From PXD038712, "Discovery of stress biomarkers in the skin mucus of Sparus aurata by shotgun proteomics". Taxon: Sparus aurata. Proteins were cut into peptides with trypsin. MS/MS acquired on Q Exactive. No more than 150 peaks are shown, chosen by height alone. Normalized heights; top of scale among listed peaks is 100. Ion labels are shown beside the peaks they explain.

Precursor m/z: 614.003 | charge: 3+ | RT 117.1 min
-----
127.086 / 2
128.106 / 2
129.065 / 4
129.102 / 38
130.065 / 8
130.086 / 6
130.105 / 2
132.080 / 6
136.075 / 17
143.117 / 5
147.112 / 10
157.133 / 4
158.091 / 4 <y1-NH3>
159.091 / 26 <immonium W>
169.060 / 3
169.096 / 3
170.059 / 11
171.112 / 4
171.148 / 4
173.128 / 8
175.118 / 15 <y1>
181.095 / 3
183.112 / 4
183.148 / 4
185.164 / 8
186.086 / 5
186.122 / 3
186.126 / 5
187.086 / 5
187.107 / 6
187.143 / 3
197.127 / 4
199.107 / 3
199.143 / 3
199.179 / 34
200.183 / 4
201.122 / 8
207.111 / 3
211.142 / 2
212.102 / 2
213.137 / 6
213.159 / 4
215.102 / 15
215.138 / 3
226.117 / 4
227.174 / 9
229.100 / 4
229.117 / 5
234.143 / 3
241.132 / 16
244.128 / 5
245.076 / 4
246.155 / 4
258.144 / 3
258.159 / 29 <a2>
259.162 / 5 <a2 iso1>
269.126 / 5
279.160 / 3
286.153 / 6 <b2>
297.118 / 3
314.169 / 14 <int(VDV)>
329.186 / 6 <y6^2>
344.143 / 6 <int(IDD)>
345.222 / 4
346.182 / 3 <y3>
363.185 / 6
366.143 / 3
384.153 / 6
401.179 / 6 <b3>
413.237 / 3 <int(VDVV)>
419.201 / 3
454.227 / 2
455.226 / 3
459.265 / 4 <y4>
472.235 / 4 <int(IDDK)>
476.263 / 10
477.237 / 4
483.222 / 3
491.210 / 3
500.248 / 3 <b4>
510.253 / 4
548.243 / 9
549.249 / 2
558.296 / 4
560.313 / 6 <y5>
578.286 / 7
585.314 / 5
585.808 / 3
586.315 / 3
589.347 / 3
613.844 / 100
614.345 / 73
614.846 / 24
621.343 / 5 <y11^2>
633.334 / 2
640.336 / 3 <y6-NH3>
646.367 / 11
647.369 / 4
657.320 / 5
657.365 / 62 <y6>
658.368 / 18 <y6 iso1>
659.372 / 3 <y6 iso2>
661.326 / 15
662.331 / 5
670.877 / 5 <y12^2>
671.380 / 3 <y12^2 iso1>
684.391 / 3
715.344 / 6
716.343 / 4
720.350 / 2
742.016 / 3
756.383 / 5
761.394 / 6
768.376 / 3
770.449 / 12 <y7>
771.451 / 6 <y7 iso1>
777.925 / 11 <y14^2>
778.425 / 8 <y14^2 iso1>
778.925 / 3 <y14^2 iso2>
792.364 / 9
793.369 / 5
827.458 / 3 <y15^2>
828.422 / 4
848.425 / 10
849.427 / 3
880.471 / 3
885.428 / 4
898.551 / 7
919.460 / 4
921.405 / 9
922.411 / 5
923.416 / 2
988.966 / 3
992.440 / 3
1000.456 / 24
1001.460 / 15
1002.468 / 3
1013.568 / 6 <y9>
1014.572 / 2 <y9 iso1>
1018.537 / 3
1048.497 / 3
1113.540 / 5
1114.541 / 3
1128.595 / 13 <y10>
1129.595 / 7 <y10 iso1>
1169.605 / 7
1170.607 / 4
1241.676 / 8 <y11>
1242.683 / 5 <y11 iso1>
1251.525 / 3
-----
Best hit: WVDVVIDDKLPTINGR (0.99)
Monoisotopic mass: 1838.9890 Da | Share of listed intensity explained: 28% | Cleavages seen: 13 of 15 | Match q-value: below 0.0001 | Residues whose order the peaks leave open: D8-K9, N14-G15